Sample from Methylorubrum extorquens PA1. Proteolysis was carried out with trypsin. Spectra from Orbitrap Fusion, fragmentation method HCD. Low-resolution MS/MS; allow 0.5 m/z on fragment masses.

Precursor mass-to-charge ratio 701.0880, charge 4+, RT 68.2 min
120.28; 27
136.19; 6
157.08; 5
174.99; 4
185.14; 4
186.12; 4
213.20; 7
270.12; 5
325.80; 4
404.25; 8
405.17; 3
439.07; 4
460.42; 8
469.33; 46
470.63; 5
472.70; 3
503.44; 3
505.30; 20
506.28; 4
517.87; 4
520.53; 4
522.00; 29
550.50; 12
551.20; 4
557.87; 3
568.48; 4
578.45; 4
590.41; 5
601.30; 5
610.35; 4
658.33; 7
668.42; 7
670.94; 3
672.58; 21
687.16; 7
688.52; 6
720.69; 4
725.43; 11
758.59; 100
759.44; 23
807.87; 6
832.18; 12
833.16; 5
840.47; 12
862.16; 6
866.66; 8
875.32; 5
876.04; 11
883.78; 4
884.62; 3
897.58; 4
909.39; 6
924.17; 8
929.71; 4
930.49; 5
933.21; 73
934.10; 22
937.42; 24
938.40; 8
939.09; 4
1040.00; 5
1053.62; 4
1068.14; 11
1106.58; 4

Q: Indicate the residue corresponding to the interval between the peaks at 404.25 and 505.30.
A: gap=101.05; residue=threonine (T); residue mass=101.05

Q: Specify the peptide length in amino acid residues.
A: Residue count: 26.

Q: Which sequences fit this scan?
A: RAYGLRPIDGPFGDFSDPDGYTSAAR
Confidence: 99%
Next best: -

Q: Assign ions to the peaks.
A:
120.28	F immonium
136.19	Y immonium
404.25	y4
469.33	y9(2+)
505.30	y5
506.28	y5+i
522.00	b9(2+)
550.50	b10(2+)
668.42	y6
672.58	b12(2+)
725.43	y7
758.59	b14(2+)
832.18	b15(2+)
840.47	y8
933.21	b17(2+)
937.42	y9
938.40	y9+i